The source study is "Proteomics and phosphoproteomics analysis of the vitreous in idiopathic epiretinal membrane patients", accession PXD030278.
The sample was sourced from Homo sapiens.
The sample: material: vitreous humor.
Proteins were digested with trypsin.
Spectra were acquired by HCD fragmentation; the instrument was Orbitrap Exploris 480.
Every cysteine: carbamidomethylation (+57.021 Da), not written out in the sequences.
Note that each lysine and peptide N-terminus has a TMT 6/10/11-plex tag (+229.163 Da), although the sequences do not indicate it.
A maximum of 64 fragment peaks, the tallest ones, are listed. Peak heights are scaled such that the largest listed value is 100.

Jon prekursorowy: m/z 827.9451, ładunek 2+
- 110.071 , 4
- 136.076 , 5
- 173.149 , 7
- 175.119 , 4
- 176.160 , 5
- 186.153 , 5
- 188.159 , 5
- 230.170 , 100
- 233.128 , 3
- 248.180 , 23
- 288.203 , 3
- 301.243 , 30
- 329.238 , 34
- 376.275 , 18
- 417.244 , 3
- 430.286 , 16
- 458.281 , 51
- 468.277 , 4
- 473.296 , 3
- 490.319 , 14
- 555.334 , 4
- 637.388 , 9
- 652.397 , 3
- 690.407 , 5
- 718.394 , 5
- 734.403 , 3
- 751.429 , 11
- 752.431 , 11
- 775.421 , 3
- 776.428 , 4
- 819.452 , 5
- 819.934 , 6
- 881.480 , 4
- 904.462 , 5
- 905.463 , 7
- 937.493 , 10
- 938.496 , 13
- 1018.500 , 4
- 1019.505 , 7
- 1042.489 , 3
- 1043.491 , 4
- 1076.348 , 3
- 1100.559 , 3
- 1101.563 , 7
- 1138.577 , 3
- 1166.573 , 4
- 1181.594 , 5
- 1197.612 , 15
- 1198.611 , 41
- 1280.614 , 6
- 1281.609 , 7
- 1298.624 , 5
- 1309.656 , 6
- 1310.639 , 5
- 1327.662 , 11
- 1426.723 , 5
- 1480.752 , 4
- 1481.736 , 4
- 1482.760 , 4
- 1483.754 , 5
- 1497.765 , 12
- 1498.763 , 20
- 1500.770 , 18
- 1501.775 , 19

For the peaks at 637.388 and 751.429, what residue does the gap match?
Observed difference: 114.041. Matching residue: asparagine (N). Residue mass: 114.043.

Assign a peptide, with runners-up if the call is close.
VEPYGENFNK (99%)

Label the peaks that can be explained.
immonium Y 136.076; whole tag 230.170; a1 301.243; b1 329.238; y1 376.275; a2 430.286; b2 458.281; y2-NH3 473.296; y2 490.319; b3 555.334; y3 637.388; b4 718.394; y4-NH3 734.403; y4 751.429; b5 775.421; b6 904.462; y6 937.493; b7 1018.500; y7 1100.559; y8 1197.612

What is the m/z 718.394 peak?
m/z 718.394 = b4; the first 4 residues (VEPY), charge 1+.